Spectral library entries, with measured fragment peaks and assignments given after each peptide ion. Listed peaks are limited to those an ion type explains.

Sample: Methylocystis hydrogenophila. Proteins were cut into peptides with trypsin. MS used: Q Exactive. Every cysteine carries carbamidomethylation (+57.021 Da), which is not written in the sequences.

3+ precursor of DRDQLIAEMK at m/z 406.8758
86.097 / 1000 (immonium L/I)
88.040 / 24 (a1)
102.055 / 30 (immonium E)
104.053 / 56 (immonium M)
129.102 / 157 (y1-H2O)
130.086 / 77 (y1-NH3)
147.113 / 173 (y1)
157.134 / 23 (internal IA-CO)
173.092 / 42 (internal AE-CO)
185.128 / 59 (internal IA)
201.087 / 112 (internal AE)
244.092 / 11 (internal DQ)
255.109 / 20 (b2-NH3)
258.114 / 41 (b4^2+)
260.143 / 40 (y2-H2O)
272.135 / 25 (b2)
278.153 / 373 (y2)
296.163 / 23 (y5^2+)
314.172 / 76 (internal IAE)
332.130 / 13 (internal AEM)
387.162 / 122 (b3)
389.185 / 107 (y3-H2O)
400.195 / 19 (internal RDQ)
460.221 / 13 (y4-H2O)
478.233 / 506 (y4)
487.225 / 74 (a4)
498.199 / 24 (b4-NH3)
515.221 / 603 (b4)
591.317 / 203 (y5)
600.310 / 229 (a5)
611.279 / 62 (b5-NH3)
628.305 / 401 (b5)
704.402 / 20 (y6)
713.398 / 15 (a6)
741.385 / 17 (b6)
Probability: 0.99

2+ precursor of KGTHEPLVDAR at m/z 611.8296
86.097 / 47 (immonium L/I)
102.055 / 11 (immonium E)
110.072 / 100 (immonium H)
158.092 / 12 (y1-NH3)
159.077 / 24 (internal GT)
175.119 / 90 (y1)
186.124 / 22 (b2)
187.072 / 13 (internal DA)
229.131 / 10 (y2-NH3)
239.113 / 49 (internal TH)
246.156 / 1000 (y2)
267.109 / 89 (internal HE)
287.172 / 30 (b3)
296.136 / 23 (internal GTH)
361.184 / 26 (y3)
368.159 / 40 (internal THE)
406.221 / 10 (b4-H2O)
424.230 / 90 (b4)
425.177 / 41 (internal GTHE)
468.749 / 96 (y8^2+)
510.269 / 11 (y9-H2O^2+)
519.276 / 40 (y9^2+)
525.275 / 30 (a5)
535.264 / 52 (b5-H2O)
547.784 / 102 (y10^2+)
553.272 / 206 (b5)
602.825 / 136 (p-H2O^2+)
670.388 / 516 (y6)
781.425 / 10 (y7-H2O)
799.431 / 157 (y7)
862.476 / 12 (b8)
936.490 / 73 (y8)
959.495 / 37 (b9-H2O)
977.505 / 309 (b9)
1037.542 / 11 (y9)
1094.551 / 63 (y10)
Probability: 0.99